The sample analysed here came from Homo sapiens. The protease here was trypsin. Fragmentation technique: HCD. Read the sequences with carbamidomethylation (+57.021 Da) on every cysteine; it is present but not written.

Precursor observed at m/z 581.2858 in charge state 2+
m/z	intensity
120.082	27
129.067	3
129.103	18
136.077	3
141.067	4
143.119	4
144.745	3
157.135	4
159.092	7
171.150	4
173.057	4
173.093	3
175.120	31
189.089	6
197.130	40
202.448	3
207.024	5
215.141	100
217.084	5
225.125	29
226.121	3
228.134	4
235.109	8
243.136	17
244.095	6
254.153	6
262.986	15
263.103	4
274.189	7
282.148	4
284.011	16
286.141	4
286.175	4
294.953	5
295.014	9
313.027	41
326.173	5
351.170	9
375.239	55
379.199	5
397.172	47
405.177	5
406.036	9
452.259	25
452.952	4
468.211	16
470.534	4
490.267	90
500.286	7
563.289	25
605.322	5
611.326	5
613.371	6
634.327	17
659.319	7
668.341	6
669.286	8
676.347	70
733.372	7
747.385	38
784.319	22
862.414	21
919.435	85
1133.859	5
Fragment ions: y(1) +R (175.120) | y(2) +V (274.189) | y(3) +T (375.239) | y(4) +N(+0.98) (490.267) | y(5) +W (676.347) | y(6) +A (747.385) | y(7) +D (862.414) | y(8) +G (919.435) | b(2) +EL (243.136) | y(5)-NH3 (659.319) | b(2)-H2O (225.125) | b(3)-H2O (282.148) | b(4)-H2O (397.172) | b(5)-H2O (468.211) | a(2) (215.141) | internal GD (173.057) | internal N(+0.98)T-CO (189.089) | internal N(+0.98)T (217.084) | internal GDA (244.095) | internal LGD (286.141) | imm(W) (159.092)
Call: ELGDAWN(+0.98)TVR, probability 0.99
Formula: C50H76N14O18
Precursor error: +9.3 ppm
Matched intensity: 61%
Bonds covered: 8 of 9
Protein: tRNA (cytosine(34)-C(5))-methyltransferase, mitochondrial (NSUN3, Q9H649)
Residues: 32-41
Protein's organism: Homo sapiens
Observed mass: 1160.557 Da